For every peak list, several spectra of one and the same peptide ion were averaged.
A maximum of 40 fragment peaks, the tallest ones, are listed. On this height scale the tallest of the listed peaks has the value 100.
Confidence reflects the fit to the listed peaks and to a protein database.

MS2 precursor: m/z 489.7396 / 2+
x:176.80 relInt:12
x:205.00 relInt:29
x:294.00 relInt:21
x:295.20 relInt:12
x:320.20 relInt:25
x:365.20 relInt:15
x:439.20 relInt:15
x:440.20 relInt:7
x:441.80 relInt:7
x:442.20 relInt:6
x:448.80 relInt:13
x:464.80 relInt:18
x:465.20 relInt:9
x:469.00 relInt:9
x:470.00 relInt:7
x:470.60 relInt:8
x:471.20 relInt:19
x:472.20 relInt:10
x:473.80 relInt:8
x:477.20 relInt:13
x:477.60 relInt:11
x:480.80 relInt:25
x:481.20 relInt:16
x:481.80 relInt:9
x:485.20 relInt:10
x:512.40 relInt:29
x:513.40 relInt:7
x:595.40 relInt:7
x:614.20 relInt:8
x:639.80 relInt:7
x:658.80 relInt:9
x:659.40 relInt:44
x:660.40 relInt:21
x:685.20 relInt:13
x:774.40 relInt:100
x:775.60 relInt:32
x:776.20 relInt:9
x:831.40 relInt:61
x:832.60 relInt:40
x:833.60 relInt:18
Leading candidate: FGDFFAFK
Probability: 99%
Calculated monoisotopic mass: 977.4647 Da
Backbone bonds with an ion: 6 of 7
Assignments:
205.00	b2
294.00	y2
320.20	b3
365.20	y3
480.80	precursor-H2O 2+
512.40	y4
513.40	y4 isotope
614.20	b5
659.40	y5
660.40	y5 isotope
685.20	b6
774.40	y6
775.60	y6 isotope
831.40	y7
832.60	y7 isotope

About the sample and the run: Origin (species): Danio rerio. Fragment ions were generated by CID. Low-resolution MS/MS; allow 0.5 m/z on fragment masses.